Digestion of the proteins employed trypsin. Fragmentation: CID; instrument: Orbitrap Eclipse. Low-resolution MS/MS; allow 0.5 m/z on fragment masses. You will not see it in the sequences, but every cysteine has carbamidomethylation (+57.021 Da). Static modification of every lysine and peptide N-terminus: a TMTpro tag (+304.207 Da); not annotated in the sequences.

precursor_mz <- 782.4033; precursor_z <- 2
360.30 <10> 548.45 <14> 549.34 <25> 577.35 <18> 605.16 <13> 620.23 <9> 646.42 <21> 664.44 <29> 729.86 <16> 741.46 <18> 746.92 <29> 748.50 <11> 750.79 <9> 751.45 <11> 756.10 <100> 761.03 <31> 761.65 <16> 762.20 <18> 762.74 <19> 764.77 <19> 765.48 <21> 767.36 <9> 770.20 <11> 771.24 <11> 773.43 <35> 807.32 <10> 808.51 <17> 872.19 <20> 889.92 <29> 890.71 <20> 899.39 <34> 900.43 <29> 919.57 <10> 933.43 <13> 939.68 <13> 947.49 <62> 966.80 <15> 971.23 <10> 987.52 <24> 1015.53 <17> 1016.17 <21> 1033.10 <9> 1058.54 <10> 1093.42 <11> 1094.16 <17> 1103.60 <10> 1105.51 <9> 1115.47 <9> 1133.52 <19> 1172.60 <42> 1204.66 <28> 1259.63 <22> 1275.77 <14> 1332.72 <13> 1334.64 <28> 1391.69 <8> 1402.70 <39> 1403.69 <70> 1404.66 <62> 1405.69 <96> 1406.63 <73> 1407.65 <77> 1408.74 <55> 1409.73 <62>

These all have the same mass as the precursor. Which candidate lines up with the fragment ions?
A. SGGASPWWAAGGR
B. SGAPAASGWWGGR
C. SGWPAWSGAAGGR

(A)
Matched b and y ions stand at 14 for A, 5 for B and 8 for C.

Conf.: 99%
What each peak is: y4 = 360.30, y8 = 900.43, y9 = 987.52, y10 = 1058.54, y12 = 1172.60, b4 = 577.35, b5 = 664.44, b7 = 947.49, b8 = 1133.52, b9 = 1204.66, b10 = 1275.77, b11 = 1332.72, b5-H2O = 646.42, a4 = 549.34, a7 = 919.57, y11 or b8-H2O = 1115.47, p-H2O^2 = 773.43